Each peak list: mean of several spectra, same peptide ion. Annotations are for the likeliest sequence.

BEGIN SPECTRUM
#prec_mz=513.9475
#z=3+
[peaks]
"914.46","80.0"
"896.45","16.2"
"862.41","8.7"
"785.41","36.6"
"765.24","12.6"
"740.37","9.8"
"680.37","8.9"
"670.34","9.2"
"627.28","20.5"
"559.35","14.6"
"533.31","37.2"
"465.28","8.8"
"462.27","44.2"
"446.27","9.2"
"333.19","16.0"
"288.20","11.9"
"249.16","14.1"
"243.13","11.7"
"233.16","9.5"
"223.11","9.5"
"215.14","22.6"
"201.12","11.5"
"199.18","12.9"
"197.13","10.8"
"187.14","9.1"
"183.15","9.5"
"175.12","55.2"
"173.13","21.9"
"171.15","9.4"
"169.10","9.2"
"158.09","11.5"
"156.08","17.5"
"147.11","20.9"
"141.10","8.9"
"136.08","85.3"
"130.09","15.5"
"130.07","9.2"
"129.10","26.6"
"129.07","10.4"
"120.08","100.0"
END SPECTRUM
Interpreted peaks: {"y(1) +R": 175.12, "y(2) +I": 288.20, "y(4) +SS": 462.27, "y(5) +A": 533.31, "y(6) +F": 680.37, "b(4)": 465.28, "y(1)-NH3": 158.09, "a(2)": 199.18, "F immonium": 120.08}
First choice: ILHTPPSNFASSIR, 0.90
Elemental formula: C69H110N20O20
Share of listed intensity explained: 34%
Bonds covered: 6 of 13
Residues the ladder does not order: I1-T4, P5-N8

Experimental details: In terms of species, the sample is from Escherichia coli. Fragmentation used: HCD.